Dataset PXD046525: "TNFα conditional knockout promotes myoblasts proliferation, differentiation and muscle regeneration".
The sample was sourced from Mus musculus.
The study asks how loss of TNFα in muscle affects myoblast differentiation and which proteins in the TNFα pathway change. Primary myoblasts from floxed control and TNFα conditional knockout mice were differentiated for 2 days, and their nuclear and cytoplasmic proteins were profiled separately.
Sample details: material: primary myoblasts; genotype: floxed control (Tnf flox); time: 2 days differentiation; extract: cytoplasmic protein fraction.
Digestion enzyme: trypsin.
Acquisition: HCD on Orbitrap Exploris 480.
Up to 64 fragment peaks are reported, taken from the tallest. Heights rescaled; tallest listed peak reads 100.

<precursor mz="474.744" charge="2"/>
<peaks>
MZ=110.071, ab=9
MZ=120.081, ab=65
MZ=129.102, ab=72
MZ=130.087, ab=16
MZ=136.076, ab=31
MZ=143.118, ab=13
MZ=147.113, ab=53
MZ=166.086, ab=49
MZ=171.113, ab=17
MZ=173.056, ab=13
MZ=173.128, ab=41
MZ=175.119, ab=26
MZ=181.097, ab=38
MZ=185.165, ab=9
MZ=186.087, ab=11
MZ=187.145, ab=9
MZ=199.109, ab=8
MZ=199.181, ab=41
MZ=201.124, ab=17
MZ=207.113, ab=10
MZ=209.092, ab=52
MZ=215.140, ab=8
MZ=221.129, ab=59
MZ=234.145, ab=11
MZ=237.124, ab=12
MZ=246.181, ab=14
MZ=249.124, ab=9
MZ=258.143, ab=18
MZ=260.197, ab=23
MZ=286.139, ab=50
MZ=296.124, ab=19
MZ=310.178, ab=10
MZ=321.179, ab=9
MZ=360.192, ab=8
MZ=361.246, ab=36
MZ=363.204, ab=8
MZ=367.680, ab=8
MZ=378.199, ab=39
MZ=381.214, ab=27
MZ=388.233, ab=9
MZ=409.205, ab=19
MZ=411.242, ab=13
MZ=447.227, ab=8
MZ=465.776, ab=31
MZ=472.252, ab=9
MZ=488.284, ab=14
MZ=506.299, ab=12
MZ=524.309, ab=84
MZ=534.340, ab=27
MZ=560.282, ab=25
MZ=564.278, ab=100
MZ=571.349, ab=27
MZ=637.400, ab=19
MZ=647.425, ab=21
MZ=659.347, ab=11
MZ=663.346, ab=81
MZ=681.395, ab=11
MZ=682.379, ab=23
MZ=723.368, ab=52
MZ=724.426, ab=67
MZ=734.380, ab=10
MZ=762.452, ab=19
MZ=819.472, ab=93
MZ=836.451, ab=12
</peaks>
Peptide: DGLVWGSSK
Probability: 0.99
Modifications: none | Formula: C42H65N11O14 | Monoisotopic mass: 947.4712 Da | Cleavages seen: 7 of 8 | Precursor neutral mass: 947.473 Da
Explained peaks: y1 at 147.11, y2 at 234.15, y3 at 321.18, y4 at 378.20, y5 at 564.28, y6 at 663.35, b2 at 173.06, b3 at 286.14, y1-18 at 129.10, y1-17 at 130.09, y4-18 at 360.19, a3 at 258.14